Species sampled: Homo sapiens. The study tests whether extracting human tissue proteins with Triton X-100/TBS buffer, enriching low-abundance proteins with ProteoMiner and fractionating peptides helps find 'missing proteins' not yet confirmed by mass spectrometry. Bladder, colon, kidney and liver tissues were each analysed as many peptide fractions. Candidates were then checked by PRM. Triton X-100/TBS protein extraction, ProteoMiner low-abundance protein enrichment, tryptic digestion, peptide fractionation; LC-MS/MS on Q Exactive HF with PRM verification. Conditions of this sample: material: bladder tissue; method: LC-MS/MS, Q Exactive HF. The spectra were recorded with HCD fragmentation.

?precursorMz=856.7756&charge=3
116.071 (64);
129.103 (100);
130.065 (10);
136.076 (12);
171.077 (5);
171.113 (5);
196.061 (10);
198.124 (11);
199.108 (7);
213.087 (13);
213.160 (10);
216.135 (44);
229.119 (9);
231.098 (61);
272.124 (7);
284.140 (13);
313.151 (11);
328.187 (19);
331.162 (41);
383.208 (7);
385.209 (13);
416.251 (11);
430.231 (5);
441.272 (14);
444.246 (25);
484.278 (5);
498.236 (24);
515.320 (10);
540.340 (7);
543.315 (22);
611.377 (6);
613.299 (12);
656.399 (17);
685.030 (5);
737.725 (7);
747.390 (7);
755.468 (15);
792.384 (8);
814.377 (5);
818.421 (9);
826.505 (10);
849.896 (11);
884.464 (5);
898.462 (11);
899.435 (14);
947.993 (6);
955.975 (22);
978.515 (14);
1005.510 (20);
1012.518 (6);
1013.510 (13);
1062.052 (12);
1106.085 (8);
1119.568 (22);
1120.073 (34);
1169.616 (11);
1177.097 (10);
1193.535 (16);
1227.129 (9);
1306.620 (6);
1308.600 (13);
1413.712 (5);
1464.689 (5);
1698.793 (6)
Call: SKDIVLVAYSALGSHREEPWVDP, 0.99
Chemical formula: C116H178N30O36 | Calculated monoisotopic mass: 2567.3020 Da | Error: +1.2 ppm | Explained intensity: 61% | Backbone bonds with an ion: 12 of 22 | Measured neutral mass: 2567.305 Da | Residues the ladder does not order: S1-K2, Y9-L12, G13-E18, P19-W20
Peak assignments: 116.071 -> y1, 136.076 -> immonium Y, 171.113 -> internal VA, 198.124 -> b2-H2O, 199.108 -> b2-NH3, 213.087 -> y2-H2O, 213.160 -> internal IV, 216.135 -> b2, 229.119 -> internal DI, 231.098 -> y2, 284.140 -> internal PW, 313.151 -> b3-H2O, 328.187 -> internal DIV, 331.162 -> b3, 383.208 -> internal PWV, 416.251 -> a4, 441.272 -> internal DIVL, 444.246 -> b4, 498.236 -> y4-H2O, 515.320 -> a5, 543.315 -> b5, 613.299 -> y5, 656.399 -> b6, 755.468 -> b7, 826.505 -> b8, 978.515 -> b18^2, 1013.510 -> y18^2, 1120.073 -> b20^2, 1169.616 -> b21^2, 1177.097 -> y21^2, 1227.129 -> b22^2, 1308.600 -> y11